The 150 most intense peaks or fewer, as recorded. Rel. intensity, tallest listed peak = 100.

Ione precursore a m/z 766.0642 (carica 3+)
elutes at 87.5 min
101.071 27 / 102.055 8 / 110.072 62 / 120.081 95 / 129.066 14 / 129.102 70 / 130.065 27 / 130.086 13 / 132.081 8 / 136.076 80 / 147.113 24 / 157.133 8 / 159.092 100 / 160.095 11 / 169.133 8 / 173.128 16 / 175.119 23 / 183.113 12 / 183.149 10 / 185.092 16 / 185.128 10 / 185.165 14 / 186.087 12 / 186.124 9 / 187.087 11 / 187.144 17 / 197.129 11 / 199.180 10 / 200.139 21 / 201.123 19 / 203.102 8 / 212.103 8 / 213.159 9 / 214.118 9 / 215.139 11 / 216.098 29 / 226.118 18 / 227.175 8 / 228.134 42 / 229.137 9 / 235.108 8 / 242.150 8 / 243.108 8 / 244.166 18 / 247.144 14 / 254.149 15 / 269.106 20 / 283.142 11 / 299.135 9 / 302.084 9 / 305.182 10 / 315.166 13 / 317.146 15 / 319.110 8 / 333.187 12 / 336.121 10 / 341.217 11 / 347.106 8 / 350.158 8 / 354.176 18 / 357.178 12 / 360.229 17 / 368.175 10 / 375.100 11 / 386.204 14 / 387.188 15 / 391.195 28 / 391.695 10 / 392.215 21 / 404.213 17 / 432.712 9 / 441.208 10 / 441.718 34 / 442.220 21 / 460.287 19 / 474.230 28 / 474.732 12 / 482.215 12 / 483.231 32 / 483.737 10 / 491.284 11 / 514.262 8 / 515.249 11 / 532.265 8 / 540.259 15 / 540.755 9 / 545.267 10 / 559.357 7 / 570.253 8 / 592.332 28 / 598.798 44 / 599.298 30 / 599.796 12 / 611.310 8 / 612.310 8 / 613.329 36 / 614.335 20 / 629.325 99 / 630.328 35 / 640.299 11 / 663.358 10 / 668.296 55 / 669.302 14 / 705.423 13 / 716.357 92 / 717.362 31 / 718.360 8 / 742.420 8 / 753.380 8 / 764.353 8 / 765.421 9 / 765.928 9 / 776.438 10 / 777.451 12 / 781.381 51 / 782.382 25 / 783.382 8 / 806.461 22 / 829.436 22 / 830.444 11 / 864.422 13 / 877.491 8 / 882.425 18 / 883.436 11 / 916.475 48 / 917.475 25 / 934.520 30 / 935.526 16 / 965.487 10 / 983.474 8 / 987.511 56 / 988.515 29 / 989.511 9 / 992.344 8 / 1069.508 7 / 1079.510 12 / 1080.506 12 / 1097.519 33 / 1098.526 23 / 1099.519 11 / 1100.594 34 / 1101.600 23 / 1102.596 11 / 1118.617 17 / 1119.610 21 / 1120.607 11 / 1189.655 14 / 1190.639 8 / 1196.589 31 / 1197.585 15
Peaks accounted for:
147.113: y1 +K
404.213: y3 +QE
629.325: y5 +PQ
315.166: y5²⁺
716.357: y6 +S
829.436: y7 +I
916.475: y8 +S
987.511: y9 +A
1100.594: y10 +L
269.106: b2 +HM
368.175: b3 +V
482.215: b4 +N
668.296: b5 +W
781.381: b6 +I
391.195: b6²⁺
882.425: b7 +T
441.718: b7²⁺
983.474: b8 +T
1097.519: b9 +N
1196.589: b10 +V
598.798: b10²⁺
129.102: y1-H2O
130.086: y1-NH3
386.204: y3-H2O
387.188: y3-NH3
514.262: y4-H2O
515.249: y4-NH3
611.310: y5-H2O
764.353: b6-NH3
864.422: b7-H2O
432.712: b7-H2O²⁺
1079.510: b9-H2O
540.259: b9-H2O²⁺
640.299: a5
157.133: int(LA-CO)
173.128: int(SI-CO)
183.113: int(SI-H2O)
185.092: int(SP)
185.128: int(LA)
185.165: int(VL-CO)
186.124: int(VN-CO)
187.144: int(IT-CO)
197.129: int(IT-H2O)
201.123: int(SI)
203.102: int(TT)
213.159: int(VL)
214.118: int(VN)
215.139: int(IT)
216.098: int(TN)
226.118: int(PQ)
299.135: int(TTN-H2O)
317.146: int(TTN)
354.176: int(PQQ)
441.208: int(SPQQ)
101.071: immonium Q
102.055: immonium E
110.072: immonium H
159.092: immonium W
160.095: immonium W iso1
391.695: b6²⁺ iso1
442.220: b7²⁺ iso1
599.298: b10²⁺ iso1
599.796: b10²⁺ iso2
630.328: y5 iso1
669.302: b5 iso1
717.362: y6 iso1
718.360: y6 iso2
782.382: b6 iso1
783.382: b6 iso2
830.444: y7 iso1
883.436: b7 iso1
917.475: y8 iso1
988.515: y9 iso1
989.511: y9 iso2
1080.506: b9-H2O iso1
1098.526: b9 iso1
1101.600: y10 iso1
1102.596: y10 iso2
1197.585: b10 iso1
Best hit: HMVNWITTNVLASISPQQEK, secure
Precursor error: +1.1 ppm | Cleavages seen: 16 of 19 | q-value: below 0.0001 | Residues whose order the peaks leave open: H1-M2, P16-Q17, Q18-E19

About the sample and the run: Material from Drosophila melanogaster was analysed. The enzyme used for digestion was trypsin. Instrument = Q Exactive; fragmentation = HCD.